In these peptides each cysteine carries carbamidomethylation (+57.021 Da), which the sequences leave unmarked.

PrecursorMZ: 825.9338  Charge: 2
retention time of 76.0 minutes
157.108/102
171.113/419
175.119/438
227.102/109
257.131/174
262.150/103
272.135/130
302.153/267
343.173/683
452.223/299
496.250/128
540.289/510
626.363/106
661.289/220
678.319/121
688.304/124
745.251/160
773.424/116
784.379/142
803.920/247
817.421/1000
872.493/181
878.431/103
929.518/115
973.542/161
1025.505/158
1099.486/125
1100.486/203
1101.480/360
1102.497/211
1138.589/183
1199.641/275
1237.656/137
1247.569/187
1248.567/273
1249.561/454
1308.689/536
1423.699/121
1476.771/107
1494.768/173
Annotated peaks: 175.119 y1 +R, 452.223 y3 +YN, 678.319 y5 +PE, 878.431 y7 +VT, 1025.505 y8 +F, 1138.589 y9 +L, 1237.656 y10 +V, 1308.689 y11 +A, 1423.699 y12 +D, 1494.768 y13 +A, 343.173 b3 +RAD, 626.363 b6 +AVL, 773.424 b7 +F, 872.493 b8 +V, 973.542 b9 +T, 1199.641 b11 +PE, 157.108 y1-H2O, 272.135 y2-NH3, 661.289 y5-NH3, 496.250 b5-NH3, 817.421 precursor-NH3(2+), 171.113 internal AV, 227.102 internal PE
Sequence: RADAVLFVTPEYNR (confidence 0.99)
Modifications: none
Elemental formula: C74H115N21O22
Calculated monoisotopic mass: 1649.8526 Da
Error: +0.3 ppm
Bonds covered: 11 of 13
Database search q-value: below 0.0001
Species: Cupriavidus metallidurans
Residues whose order the peaks leave open: P10-E11, Y12-N13

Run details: organism=Cupriavidus metallidurans CH34. Recorded for this sample: medium: Tris-buffered mineral salt medium with sodium gluconate. Enzyme: trypsin. Fragmentation was carried out by HCD, with Orbitrap Exploris 480 as the instrument.